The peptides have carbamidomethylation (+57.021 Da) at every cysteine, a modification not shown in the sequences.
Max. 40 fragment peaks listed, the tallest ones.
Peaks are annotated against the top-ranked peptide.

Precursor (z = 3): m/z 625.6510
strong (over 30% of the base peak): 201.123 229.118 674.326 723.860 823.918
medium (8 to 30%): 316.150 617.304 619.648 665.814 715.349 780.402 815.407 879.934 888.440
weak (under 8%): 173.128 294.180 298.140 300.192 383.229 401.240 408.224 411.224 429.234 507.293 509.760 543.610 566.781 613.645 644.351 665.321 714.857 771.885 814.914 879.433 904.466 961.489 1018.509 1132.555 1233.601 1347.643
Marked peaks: y2 294.18 | y3 408.22 | y4 507.29 | y5 644.35 | y7 904.47 | y8 961.49 | y9 1018.51 | y9^2 509.76 | y10 1132.56 | y10^2 566.78 | y11 1233.60 | y11^2 617.30 | y12 1347.64 | y12^2 674.33 | y13^2 723.86 | y14^2 780.40 | y15^2 823.92 | y16^2 888.44 | b2 229.12 | b3 316.15 | b4 429.23 | y12-18^2 665.32 | y12-17^2 665.81 | y13-18^2 714.86 | y13-17^2 715.35 | y14-17^2 771.89 | y15-18^2 814.91 | y15-17^2 815.41 | y16-18^2 879.43 | y16-17^2 879.93 | b3-18 298.14 | b4-18 411.22 | a2 201.12 | a4 401.24 | prec-18^3 619.65 | SLV internal 300.19
Peptide: VESLVNTNGGPYHVNFK (near certain)
Mods: none
Molecular formula: C84H127N23O26
Explained intensity: 97%
Bond coverage: 14 of 16
Measured neutral mass: 1873.931 Da
Order not fixed by the main ion series: P11-Y12, F16-K17

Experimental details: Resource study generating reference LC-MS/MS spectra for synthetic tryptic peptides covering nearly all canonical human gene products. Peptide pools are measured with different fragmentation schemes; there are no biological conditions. Sample details: run type: standard. The method of fragmentation was HCD. These are synthetic peptides, not a digest.